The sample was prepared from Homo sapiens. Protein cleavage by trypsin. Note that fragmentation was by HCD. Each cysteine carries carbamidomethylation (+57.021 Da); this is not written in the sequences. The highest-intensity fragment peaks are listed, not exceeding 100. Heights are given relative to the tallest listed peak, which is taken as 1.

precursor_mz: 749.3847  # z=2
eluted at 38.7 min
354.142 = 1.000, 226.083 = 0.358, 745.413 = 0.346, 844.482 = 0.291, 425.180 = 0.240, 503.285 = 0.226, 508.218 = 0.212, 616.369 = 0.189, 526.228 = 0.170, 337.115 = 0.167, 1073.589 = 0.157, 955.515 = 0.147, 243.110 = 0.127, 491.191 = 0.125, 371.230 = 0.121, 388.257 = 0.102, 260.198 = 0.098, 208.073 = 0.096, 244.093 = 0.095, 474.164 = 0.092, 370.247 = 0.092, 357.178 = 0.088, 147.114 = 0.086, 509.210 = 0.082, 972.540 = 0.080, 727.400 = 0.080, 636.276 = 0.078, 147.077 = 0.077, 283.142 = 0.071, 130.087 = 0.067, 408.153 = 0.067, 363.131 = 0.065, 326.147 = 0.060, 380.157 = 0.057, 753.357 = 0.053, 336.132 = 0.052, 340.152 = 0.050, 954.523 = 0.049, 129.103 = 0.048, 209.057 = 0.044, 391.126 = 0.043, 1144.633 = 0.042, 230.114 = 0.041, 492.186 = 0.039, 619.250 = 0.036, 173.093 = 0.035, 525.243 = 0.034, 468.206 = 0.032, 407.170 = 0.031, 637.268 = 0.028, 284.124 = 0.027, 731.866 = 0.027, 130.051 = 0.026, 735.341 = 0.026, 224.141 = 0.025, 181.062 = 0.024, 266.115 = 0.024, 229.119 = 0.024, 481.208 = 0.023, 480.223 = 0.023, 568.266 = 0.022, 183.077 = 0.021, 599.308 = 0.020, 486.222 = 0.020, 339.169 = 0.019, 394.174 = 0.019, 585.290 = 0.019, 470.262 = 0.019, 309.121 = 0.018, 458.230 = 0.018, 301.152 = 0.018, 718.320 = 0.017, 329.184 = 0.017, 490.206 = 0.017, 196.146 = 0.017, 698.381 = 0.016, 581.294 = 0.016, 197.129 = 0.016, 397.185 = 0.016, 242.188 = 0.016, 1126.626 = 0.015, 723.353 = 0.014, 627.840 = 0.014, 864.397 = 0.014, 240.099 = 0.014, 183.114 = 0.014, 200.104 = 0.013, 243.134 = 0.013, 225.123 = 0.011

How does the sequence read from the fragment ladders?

Converting the precursor at m/z 749.3847 (2+) to neutral mass gives 1496.755 Da.

y series, C-terminal residue first, counted from water plus a proton (19.018):
y1 147.114: +128.096 = K
y2 260.198: +113.084 = L/I
y3 388.257: +128.059 = Q
y4 503.285: +115.028 = D
y5 616.369: +113.084 = L/I
y6 745.413: +129.044 = E
y7 844.482: +99.069 = V
y8 972.540: +128.058 = Q
y9 1073.589: +101.049 = T
y10 1144.633: +71.044 = A
Remaining mass between the last y ion and MH+: 353.13 = an unresolved gap

b series | from N-terminus | start H+ (1.007):
b? 226.083: +225.076 = an unresolved gap
b? 354.142: +128.059 = Q
b? 425.180: +71.038 = A
b? 526.228: +101.048 = T
b? 753.357: +227.129 = a mass that would fit A + R, or L/I + N, or Q + V

That gives <gap 225.076>QATQVELDQLK; these steps do not settle the rest. Each L may be isoleucine.

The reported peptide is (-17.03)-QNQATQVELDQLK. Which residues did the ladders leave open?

225.076 Da is (-17.03)-QN, whose residues add up to 225.075.
Total: 1496.747 Da calculated, 1496.755 Da from the precursor.

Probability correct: 0.99
Peak labels:
- y1, 147.114
- y2, 260.198
- y3, 388.257
- y4, 503.285
- y5, 616.369
- y6, 745.413
- y7, 844.482
- y8, 972.540
- y9, 1073.589
- y10, 1144.633
- b2, 226.083
- b3, 354.142
- b4, 425.180
- b5, 526.228
- b7, 753.357
- y1-H2O, 129.103
- y1-NH3, 130.087
- y2-H2O, 242.188
- y3-H2O, 370.247
- y3-NH3, 371.230
- y6-H2O, 727.400
- y8-H2O, 954.523
- y8-NH3, 955.515
- y10-H2O, 1126.626
- y11-H2O++, 627.840
- b2-H2O, 208.073
- b2-NH3, 209.057
- b3-H2O, 336.132
- b3-NH3, 337.115
- b4-H2O, 407.170
- b4-NH3, 408.153
- b5-H2O, 508.218
- b6-H2O, 636.276
- b7-H2O, 735.341
- b8-H2O, 864.397
- a3, 326.147
- a4, 397.185
- internal AT, 173.093
- internal QA, 200.104
- internal EL-H2O, 225.123
- internal VE, 229.119
- internal TQ, 230.114
- internal NQ, 243.110
- internal EL, 243.134
- internal DQ, 244.093
- internal QAT-H2O, 283.142
- internal QAT, 301.152
- internal TQV, 329.184
- internal QVE-H2O, 339.169
- internal QVE, 357.178
- internal TQVE, 458.230
- internal QVEL, 470.262
- internal ELDQ, 486.222